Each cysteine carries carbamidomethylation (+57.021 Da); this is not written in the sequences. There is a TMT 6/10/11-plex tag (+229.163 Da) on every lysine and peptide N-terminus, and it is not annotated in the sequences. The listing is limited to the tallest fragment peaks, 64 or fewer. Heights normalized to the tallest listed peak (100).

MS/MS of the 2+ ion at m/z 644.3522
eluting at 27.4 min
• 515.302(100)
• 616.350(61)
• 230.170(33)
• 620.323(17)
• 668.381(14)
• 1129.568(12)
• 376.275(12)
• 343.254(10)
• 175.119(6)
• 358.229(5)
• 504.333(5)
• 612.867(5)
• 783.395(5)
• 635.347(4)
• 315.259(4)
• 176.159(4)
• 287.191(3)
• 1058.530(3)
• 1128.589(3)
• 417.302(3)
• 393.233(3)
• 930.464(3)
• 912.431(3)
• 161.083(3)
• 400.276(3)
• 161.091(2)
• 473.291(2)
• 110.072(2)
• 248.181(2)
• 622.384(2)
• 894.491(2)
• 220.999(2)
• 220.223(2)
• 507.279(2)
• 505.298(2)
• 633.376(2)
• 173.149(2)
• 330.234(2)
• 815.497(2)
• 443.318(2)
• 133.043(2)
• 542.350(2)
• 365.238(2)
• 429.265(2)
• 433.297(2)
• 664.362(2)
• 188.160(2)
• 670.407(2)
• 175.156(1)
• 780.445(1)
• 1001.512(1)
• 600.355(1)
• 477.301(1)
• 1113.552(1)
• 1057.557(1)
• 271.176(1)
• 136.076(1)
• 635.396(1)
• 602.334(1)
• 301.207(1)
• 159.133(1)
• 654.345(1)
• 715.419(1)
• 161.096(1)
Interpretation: GAFDYEK (confidence 0.99)
Molecular formula: C54[13C]8H92N10[15N]2O17; Theoretical neutral mass: 1286.6912 Da; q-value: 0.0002; Protein match: Glycine--tRNA ligase beta subunit (glyS, A0A6M4X901); Residues: 198-204; Observed mass: 1286.690 Da
Peak identities:
m/z 230.17: intact tag
m/z 620.32: b4
m/z 668.38: y3
m/z 376.28: y1
m/z 358.23: b2
m/z 783.40: b5
m/z 635.35: p-H2O^2
m/z 287.19: b1
m/z 912.43: b6
m/z 505.30: b3
m/z 330.23: a2
m/z 1001.51: y6
m/z 477.30: a3
m/z 136.08: imm. Y

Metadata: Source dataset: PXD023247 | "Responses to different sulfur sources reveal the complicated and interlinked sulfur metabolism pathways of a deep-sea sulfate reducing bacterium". This one is from Oceanidesulfovibrio marinus. Digestion of the proteins employed trypsin. These are HCD spectra acquired on Q Exactive Plus.